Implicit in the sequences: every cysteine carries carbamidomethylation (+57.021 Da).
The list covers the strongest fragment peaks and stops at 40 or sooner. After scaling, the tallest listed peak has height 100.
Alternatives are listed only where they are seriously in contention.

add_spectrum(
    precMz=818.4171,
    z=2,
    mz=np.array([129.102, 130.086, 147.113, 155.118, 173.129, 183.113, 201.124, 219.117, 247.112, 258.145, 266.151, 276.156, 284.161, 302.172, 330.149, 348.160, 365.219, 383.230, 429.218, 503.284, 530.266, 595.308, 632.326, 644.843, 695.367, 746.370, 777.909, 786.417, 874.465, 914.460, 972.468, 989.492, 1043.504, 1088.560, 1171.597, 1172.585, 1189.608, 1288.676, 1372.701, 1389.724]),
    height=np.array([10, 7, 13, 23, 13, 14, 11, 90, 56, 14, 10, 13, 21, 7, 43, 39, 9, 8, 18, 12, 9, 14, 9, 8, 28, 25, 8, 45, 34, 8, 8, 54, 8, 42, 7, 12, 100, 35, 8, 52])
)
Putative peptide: M[+15.9949]VTVTVDKNENLEK (confidence 99%)
Modifications: oxidation on M1
Chemical formula: C68H118N18O26S
Calculated monoisotopic mass: 1634.8185 Da
Precursor mass error: +0.7 ppm
Observed mass: 1634.820 Da
Residues whose order the peaks leave open: M1-V2, N11-L12
Marked peaks: 147.11 -> y1, 276.16 -> y2, 503.28 -> y4, 632.33 -> y5, 746.37 -> y6, 874.47 -> y7, 989.49 -> y8, 1088.56 -> y9, 1189.61 -> y10, 595.31 -> y10++, 1288.68 -> y11, 644.84 -> y11++, 1389.72 -> y12, 695.37 -> y12++, 247.11 -> b2, 348.16 -> b3, 129.10 -> y1-H2O, 130.09 -> y1-NH3, 258.15 -> y2-H2O, 972.47 -> y8-NH3, 1171.60 -> y10-H2O, 1172.59 -> y10-NH3, 1372.70 -> y12-NH3, 183.11 -> b2-CH4SO, 284.16 -> b3-CH4SO, 330.15 -> b3-H2O, 383.23 -> b4-CH4SO, 429.22 -> b4-H2O, 530.27 -> b5-H2O, 219.12 -> a2, 786.42 -> precursor-CH4SO++, 173.13 -> internal VT-CO, 201.12 -> internal VT, 302.17 -> internal TVT

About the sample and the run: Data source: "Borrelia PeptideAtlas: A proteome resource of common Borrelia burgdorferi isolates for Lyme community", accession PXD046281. Organism of origin: Borreliella burgdorferi. Conditions of this sample: run type: fraction series; strain: B31-5A4; extract: total proteome, high pH reversed-phase fractionation; fraction: fraction 8.